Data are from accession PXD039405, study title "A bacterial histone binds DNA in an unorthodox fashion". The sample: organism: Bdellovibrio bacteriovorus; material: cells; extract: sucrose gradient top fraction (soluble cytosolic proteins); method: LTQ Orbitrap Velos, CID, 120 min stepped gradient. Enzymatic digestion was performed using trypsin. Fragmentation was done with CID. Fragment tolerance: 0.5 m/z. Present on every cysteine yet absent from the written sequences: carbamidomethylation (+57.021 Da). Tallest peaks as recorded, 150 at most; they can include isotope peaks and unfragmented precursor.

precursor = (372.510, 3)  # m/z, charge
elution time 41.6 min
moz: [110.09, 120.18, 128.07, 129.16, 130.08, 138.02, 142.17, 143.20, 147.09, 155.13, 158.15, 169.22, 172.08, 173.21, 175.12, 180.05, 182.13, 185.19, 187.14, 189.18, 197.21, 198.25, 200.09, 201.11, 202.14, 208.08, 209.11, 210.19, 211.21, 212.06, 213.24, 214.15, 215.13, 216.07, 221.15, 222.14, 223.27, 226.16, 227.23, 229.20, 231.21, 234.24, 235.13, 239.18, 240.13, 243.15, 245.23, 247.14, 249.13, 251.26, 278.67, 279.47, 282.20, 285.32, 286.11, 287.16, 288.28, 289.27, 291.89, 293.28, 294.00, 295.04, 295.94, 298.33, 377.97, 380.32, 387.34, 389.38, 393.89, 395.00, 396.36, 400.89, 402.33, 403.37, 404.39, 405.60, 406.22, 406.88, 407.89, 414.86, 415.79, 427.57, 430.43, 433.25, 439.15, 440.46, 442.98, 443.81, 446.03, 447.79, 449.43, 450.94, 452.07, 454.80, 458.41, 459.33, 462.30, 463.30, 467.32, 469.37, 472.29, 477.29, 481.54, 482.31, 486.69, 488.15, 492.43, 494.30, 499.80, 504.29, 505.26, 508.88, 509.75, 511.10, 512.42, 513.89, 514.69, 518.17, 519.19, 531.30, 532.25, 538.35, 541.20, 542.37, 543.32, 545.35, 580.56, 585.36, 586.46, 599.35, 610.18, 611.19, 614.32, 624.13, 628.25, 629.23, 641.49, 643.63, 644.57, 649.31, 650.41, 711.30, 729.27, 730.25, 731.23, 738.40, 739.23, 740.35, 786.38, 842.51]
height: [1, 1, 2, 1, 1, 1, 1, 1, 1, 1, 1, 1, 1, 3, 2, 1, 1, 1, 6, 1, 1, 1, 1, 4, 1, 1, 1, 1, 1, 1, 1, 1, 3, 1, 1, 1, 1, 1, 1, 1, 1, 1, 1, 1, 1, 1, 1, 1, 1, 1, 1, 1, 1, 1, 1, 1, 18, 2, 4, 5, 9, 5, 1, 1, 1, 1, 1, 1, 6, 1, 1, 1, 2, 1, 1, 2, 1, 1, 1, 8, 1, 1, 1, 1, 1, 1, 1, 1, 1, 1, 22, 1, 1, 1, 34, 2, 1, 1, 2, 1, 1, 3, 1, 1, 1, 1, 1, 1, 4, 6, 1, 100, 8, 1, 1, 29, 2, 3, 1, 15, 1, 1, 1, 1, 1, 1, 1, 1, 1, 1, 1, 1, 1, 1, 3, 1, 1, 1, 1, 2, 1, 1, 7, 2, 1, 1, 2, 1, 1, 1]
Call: VTEHMDDIR
Estimated confidence: 99%
Modified residues: none | Chemical formula: C45H74N14O17S | Explained intensity: 53% | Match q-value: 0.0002 | Neutral mass: 1114.508 Da | Order not shown by the fragments: I8-R9
What each peak is:
| m/z | ion |
|---|---|
| 173.21 | a2+ |
| 201.11 | b2+ |
| 288.28 | y2+ |
| 393.89 | y6++ |
| 414.86 | b7++ |
| 449.43 | y7-H2O++ |
| 458.41 | y7++ |
| 499.80 | y8-H2O++ |
| 508.88 | y8++ |
| 518.17 | y4+ |
| 519.19 | y4+ M+1 |
| 649.31 | y5+ |
| 650.41 | y5+ M+1 |